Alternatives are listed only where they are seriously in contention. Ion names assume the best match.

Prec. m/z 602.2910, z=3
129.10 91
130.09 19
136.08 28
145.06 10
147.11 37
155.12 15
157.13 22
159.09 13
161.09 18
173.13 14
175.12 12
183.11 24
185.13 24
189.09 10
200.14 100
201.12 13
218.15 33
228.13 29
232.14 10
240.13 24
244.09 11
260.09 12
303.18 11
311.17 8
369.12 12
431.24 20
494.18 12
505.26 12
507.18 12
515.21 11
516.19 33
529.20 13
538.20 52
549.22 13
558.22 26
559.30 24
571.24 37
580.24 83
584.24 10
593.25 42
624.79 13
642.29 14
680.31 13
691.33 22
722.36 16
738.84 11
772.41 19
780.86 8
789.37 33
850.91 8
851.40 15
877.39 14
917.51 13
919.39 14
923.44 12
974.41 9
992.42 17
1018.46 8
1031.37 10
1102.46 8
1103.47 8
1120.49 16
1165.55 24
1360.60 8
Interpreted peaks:
147.11: y1
218.15: y2
505.26: y5
691.33: y7
877.39: y9
992.42: y10
1120.49: y11
624.79: y12²⁺
738.84: y14²⁺
789.37: y15²⁺
228.13: b2
129.10: y1-H2O
130.09: y1-NH3
201.12: y2-NH3
974.41: y10-H2O
1102.46: y11-H2O
1360.60: y13-NH3
680.31: y13-H2O²⁺
780.86: y15-NH3²⁺
311.17: b3-H2O
642.29: b12-NH3²⁺
200.14: a2
244.09: internal-GEG
1103.47: y11-H2O 13C
Best hit: NLTVEKQDGEGEATDAK [99%]
PTMs: none; Monoisotopic mass: 1803.8487 Da; Bond coverage: 10 of 16; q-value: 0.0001; Observed mass: 1803.851 Da; Order not fixed by the main ion series: N1-L2, V4-E5, G9-E10, G11-E12, A13-D15

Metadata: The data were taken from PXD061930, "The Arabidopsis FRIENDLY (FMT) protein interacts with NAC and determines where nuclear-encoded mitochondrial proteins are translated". Sample origin: Arabidopsis thaliana. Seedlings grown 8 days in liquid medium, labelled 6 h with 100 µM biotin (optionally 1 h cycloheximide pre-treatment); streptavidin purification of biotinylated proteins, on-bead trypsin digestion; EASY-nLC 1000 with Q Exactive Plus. Recorded for this sample: material: seedlings; time: 8 days growth, 6 h biotin labelling; medium: liquid medium; extract: streptavidin-purified biotinylated proteins, on-bead trypsin digest. Proteolysis was carried out with trypsin. Instrument for these spectra: Q Exactive Plus.